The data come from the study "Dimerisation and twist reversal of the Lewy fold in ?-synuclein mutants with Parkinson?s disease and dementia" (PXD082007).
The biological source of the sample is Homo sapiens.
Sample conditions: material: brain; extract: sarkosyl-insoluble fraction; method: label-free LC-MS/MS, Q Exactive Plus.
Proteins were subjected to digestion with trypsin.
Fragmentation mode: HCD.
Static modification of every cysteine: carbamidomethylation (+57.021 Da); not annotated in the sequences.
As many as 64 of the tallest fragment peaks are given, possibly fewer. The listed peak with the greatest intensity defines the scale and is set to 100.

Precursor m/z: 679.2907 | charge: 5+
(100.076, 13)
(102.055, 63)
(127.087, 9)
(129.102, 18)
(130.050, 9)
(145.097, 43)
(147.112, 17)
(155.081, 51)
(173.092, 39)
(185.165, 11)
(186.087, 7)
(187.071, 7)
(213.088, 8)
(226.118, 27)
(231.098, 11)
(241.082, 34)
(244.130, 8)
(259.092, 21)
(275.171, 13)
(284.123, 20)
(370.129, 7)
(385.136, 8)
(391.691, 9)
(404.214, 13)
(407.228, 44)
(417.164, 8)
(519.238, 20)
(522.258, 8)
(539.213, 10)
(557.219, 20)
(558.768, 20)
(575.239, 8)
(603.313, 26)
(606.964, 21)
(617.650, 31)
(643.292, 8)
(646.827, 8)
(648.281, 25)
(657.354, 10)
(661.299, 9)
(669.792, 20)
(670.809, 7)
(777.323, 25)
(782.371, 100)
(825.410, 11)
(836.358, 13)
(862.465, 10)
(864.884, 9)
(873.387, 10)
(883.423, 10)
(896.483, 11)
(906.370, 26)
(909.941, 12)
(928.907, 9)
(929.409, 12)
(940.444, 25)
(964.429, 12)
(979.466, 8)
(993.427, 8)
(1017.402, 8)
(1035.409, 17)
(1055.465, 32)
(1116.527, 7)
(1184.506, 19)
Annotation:
147.112: y1
275.171: y3
404.214: y4
519.238: y5
648.281: y6
777.323: y7
906.370: y8
1035.409: y9
173.092: b2
244.130: b3
129.102: y1-H2O
1017.402: y9-H2O
155.081: b2-H2O
226.118: b3-H2O
145.097: a2
102.055: E immonium
Match: ATAPEVKEEEGEKEEEEGQEEEEEEDEGAK (prob. 0.90)
PTMs: none | Formula: C136H210N34O67 | Calculated monoisotopic mass: 3391.4071 Da | Intensity explained: 35% | Protein match: Neurofilament medium polypeptide (NEFM, P07197) | Order not shown by the fragments: A1-T2, P4-E21, G28-A29